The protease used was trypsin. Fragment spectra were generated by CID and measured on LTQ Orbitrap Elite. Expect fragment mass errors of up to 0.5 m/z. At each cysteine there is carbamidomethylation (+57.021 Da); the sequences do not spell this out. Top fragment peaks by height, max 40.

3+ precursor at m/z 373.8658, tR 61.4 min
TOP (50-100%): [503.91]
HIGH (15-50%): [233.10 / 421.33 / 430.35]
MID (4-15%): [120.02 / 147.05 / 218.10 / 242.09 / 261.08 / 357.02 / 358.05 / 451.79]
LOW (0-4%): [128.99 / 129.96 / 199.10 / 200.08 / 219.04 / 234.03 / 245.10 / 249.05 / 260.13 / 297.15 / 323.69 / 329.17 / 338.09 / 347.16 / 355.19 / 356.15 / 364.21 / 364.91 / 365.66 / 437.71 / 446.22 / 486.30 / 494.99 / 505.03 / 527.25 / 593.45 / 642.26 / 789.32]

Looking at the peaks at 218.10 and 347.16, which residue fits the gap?
Gap 129.06: glutamate (E), residue mass 129.04.

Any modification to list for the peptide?
No, there is none to report.

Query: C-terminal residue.
Lysine, symbol K.

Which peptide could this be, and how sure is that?
LFEHFVEAK
Conf.: secure

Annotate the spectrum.
120.02 = Imm-F, 128.99 = y1-H2O, 147.05 = y1, 218.10 = y2, 233.10 = a2, 261.08 = b2, 297.15 = y5++, 347.16 = y3, 365.66 = y6++, 421.33 = y7-H2O++, 430.35 = y7++, 446.22 = y4, 451.79 = b7++, 503.91 = y8++, 527.25 = b4

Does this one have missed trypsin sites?
It has none.

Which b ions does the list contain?
b2, b4 and b7.

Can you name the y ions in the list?
y1, y2, y3, y4, y5, y6, y7 and y8.